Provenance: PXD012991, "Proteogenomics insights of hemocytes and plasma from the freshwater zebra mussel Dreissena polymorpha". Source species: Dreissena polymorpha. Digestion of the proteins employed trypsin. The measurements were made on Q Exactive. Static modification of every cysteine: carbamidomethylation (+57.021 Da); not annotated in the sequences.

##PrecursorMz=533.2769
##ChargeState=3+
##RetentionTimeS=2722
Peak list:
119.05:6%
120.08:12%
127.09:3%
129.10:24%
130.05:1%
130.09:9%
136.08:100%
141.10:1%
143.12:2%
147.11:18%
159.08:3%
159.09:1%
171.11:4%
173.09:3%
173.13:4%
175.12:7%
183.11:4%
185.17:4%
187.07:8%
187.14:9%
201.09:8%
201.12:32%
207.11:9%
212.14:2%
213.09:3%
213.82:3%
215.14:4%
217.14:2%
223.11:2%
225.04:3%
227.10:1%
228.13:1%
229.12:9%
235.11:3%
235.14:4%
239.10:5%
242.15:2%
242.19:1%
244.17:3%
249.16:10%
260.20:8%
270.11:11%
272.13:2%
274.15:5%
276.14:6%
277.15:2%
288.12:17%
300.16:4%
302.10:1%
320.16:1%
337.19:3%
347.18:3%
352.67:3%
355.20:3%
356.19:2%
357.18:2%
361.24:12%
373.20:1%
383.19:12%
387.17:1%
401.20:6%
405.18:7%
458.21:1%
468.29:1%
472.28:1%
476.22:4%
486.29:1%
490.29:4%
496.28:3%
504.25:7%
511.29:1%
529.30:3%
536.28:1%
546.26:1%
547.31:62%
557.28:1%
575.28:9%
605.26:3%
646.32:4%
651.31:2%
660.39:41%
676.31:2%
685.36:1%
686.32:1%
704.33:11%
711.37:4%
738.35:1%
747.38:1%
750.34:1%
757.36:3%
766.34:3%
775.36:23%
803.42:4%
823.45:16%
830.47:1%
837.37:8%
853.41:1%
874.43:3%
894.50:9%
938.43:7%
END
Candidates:
1. M(ox)KEVAEAYLGETIK (99%)
Modified residues: oxidation on M1; Molecular formula: C70H116N16O24S; Error: +1.2 ppm; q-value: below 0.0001; From protein: Uncharacterized protein (DPMN_156142, A0A9D4FP92); Protein positions: 213-226; Organism: Dreissena polymorpha; Precursor neutral mass: 1596.809 Da
Matched peaks: 129.10 (y(1)-H2O) | 130.09 (y(1)-NH3) | 136.08 (imm. Y) | 143.12 (int VA-CO) | 147.11 (y(1)) | 159.08 (int GE-CO) | 171.11 (int VA) | 173.09 (int AE-CO) | 187.07 (int GE) | 187.14 (int TI-CO) | 201.09 (int AE) | 201.12 (int EV-CO) | 207.11 (int AY-CO) | 212.14 (b(2)-CH4SO) | 215.14 (int TI) | 229.12 (int EV) | 235.11 (int AY) | 242.19 (y(2)-H2O) | 249.16 (int YL-CO) | 260.20 (y(2)) | 270.11 (int GET-H2O) | 272.13 (int AEA) | 276.14 (b(2)) | 277.15 (int YL) | 288.12 (int GET) | 300.16 (int EVA) | 352.67 (b(6) 2+) | 361.24 (y(3)) | 387.17 (b(3)-H2O) | 401.20 (int LGET) | 405.18 (b(3)) | 472.28 (y(4)-H2O) | 490.29 (y(4)) | 504.25 (b(4)) | 511.29 (b(5)-CH4SO) | 529.30 (y(5)-H2O) | 546.26 (b(10)-NH3 2+) | 547.31 (y(5)) | 575.28 (b(5)) | 660.39 (y(6)) | 686.32 (b(6)-H2O) | 704.33 (b(6)) | 711.37 (b(7)-CH4SO) | 775.36 (b(7)) | 823.45 (y(7)) | 874.43 (b(8)-CH4SO) | 894.50 (y(8)) | 938.43 (b(8))